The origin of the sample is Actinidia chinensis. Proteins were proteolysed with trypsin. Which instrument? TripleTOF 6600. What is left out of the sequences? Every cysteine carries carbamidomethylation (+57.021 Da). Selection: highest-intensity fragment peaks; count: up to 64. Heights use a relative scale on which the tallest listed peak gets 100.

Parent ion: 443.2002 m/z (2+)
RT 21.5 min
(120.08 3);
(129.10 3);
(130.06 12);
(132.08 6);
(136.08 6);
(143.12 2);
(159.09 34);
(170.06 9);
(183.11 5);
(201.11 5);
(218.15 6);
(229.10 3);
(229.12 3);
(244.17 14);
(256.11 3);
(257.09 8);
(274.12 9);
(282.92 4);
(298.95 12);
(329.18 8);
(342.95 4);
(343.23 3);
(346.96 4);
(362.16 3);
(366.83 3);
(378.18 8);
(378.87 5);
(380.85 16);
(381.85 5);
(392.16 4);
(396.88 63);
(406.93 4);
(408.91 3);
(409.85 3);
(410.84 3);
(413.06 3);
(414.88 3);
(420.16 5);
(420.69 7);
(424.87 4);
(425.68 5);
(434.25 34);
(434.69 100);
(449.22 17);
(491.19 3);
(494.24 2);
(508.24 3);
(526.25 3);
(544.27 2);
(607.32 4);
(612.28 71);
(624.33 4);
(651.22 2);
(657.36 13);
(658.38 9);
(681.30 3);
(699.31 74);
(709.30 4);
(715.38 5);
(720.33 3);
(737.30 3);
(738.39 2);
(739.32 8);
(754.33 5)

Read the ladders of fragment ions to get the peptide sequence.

The precursor at m/z 443.2002, charge 2+, has a neutral mass of 884.386 Da.

y fragments, read from the C-terminus, starting with one water and one proton (19.018):
y2 218.15: +199.13 = tentatively A + K, order unknown
y3 378.18: +160.03 = C(+57.02)
y4 449.22: +71.04 = A
y5 612.28: +163.06 = Y
y6 699.31: +87.03 = S
From: last y ion; to: whole peptide (MH+); difference: 186.08 = W

What the steps support is WSYAC[199.13 Da]; they leave the rest open.

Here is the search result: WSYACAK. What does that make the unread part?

The gap of 199.13 is AK, calculated 199.132.
Whole peptide: calculated 884.385 Da, measured 884.386.

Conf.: 99%
Annotation:
136.08,imm(Y)
159.09,imm(W)
218.15,y2
256.11,b2-18
274.12,b2
378.18,y3
434.69,prec-17^2
449.22,y4
612.28,y5
681.30,y6-18
699.31,y6